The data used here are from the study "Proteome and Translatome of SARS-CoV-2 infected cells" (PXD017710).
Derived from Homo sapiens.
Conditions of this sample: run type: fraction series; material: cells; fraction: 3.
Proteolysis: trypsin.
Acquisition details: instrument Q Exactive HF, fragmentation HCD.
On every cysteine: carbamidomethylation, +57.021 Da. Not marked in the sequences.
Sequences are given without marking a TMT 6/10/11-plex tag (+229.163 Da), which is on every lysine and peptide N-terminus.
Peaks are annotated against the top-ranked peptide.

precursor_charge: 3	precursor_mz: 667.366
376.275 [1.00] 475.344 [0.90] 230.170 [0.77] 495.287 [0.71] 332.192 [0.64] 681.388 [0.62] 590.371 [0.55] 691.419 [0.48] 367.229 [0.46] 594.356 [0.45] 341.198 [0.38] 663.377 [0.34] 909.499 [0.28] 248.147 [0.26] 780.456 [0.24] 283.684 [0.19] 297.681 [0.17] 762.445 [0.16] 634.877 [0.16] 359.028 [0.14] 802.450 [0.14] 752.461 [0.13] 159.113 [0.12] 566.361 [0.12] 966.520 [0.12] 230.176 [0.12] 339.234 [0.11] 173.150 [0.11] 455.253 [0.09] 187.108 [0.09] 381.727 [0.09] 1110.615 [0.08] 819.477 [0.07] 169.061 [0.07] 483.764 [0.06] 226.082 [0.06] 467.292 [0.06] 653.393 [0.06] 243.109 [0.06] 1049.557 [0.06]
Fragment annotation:
159.113	internal VS-28
187.108	internal VS
230.170	tag ion
243.109	internal NQ
248.147	b2^2
297.681	b3^2
332.192	b4-18^2
339.234	a1
341.198	b4^2
367.229	b1
376.275	y1
381.727	b5-18^2
455.253	b6^2
467.292	a2
475.344	y2
483.764	b7^2
495.287	b2
566.361	a3
590.371	y3
594.356	b3
653.393	a4
663.377	b4-18
681.388	b4
691.419	y4
752.461	a5
762.445	b5-18
780.456	b5
802.450	y5-17
819.477	y5
909.499	b6
966.520	b7
1049.557	b8-18
Top candidate: HQVSVEGTNQTDVK [99%]
PTMs: only the fixed ones; Elemental formula: C79[13C]8H144N22[15N]2O29; Calculated mass: 1999.0740 Da; Explained intensity: 91%; Bonds covered: 12 of 13; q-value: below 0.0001; From protein: Mediator of DNA damage checkpoint protein 1 (MDC1, Q14676); Protein's organism: Homo sapiens; Neutral mass: 1999.076 Da; Order taken from the database: T8-N9